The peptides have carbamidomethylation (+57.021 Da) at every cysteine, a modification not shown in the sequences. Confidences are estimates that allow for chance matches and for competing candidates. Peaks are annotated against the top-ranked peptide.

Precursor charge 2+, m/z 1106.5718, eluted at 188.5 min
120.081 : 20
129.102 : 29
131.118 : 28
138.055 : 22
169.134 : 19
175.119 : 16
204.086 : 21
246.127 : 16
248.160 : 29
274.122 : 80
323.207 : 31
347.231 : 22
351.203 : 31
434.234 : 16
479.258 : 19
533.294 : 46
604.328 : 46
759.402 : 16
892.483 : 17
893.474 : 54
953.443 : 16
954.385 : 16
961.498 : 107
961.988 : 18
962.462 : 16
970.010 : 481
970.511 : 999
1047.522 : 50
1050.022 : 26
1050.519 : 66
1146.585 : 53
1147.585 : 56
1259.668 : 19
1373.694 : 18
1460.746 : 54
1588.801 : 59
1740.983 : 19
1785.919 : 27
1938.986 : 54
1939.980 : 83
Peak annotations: y2 +TK (248.160), y3 +V (347.231), y5 +GE (533.294), y6 +A (604.328), y10 (1047.522), y11 +V (1146.585), y12 +I (1259.668), y13 +N (1373.694), y14 +S (1460.746), y15 +Q (1588.801), y19 (1938.986), y19^2+ (970.010), y20^2+ +C (1050.022), b2 +IC (274.122), b9 (953.443), y1-H2O (129.102), y19-NH3^2+ (961.498), b11-H2O (1147.585), a2 (246.127), int. PGPV (351.203), int. PGPVQ (479.258), y19^2+ 13C (970.511), y19 13C (1939.980)
Best hit: ICPGPVQSNIVENSLAGEVTK 0.99
Mods: only the fixed ones
Molecular formula: C94H158N26O33S
Theoretical neutral mass: 2211.1205 Da
Share of listed intensity explained: 85%
Protein's organism: Homo sapiens
Neutral mass: 2211.129 Da

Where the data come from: The sample originates from Homo sapiens. Sample conditions: fraction: 06. The fragmentation method was HCD.